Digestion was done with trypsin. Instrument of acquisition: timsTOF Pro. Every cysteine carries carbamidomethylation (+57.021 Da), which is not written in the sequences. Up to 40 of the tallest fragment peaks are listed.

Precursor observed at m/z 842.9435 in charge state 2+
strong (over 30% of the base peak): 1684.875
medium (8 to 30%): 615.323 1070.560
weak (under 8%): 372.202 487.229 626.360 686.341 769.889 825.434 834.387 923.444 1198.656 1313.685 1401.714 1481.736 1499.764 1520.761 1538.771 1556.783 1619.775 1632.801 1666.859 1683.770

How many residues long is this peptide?
Length: 14 residues.

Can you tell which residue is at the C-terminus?
It is lysine (K).

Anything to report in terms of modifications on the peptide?
No, none.

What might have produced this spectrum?
1. GKWDKPFEAQLTHK [0.99]

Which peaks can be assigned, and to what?
b3 at 372.202, b4 at 487.229, b5 at 615.323, y5 at 626.360, b13(2+) at 769.889, y9 at 1070.560, y10 at 1198.656, y11 at 1313.685, b12 at 1401.714, y12 at 1499.764, b13-18 at 1520.761, b13 at 1538.771, precursor at 1684.875

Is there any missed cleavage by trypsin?
1 (after K2).

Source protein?
Serpin domain-containing protein (A0A8C2AMV3, Cyprinus carpio), residues 229 to 242 (shared; other genes: 2).

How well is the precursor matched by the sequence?
Taking 842.9439 as the calculated m/z, the error equals -0.5 ppm.